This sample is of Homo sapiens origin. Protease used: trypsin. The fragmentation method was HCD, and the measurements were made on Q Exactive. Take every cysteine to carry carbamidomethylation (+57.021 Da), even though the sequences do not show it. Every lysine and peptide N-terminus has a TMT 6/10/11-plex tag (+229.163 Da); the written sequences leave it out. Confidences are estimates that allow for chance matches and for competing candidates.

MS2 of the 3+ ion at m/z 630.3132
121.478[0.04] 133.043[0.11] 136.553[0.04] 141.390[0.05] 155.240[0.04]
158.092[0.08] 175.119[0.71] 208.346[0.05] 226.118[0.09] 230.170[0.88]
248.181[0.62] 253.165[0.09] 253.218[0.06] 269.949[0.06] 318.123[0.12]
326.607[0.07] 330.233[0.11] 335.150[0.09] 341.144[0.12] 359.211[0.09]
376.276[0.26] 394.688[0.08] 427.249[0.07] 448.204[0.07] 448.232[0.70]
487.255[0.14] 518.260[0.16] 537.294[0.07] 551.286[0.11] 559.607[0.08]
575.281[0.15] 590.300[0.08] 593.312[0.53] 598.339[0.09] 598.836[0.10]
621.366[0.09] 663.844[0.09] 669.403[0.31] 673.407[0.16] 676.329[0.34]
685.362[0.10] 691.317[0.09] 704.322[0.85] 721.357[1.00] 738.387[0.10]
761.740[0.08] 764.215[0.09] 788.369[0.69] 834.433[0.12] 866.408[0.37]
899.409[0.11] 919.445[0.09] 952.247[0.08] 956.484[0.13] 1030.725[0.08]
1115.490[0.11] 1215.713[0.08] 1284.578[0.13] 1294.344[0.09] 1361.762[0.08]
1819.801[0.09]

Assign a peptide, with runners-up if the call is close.
GACGELRQPQDICR [99%]

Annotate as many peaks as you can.
- 175.119: y1
- 335.150: y2
- 448.232: y3
- 691.317: y5
- 788.369: y6
- 394.688: y6++
- 593.312: y9++
- 518.260: b3
- 575.281: b4
- 704.322: b5
- 487.255: b7++
- 551.286: b8++
- 663.844: b10++
- 721.357: b11++
- 158.092: y1-NH3
- 318.123: y2-NH3
- 899.409: y7-NH3
- 956.484: b7-NH3
- 330.233: a2
- 676.329: a5
- 226.118: int QP
- 341.144: int PQD
- 133.043: imm C(cam)
- 230.170: whole tag

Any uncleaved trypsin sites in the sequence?
1, after R7.

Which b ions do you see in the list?
b3, b4, b5, b7, b8, b10 and b11.

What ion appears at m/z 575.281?
The ion at m/z 575.281 is b4, corresponding to the first 4 residues (GACG), charge 1+.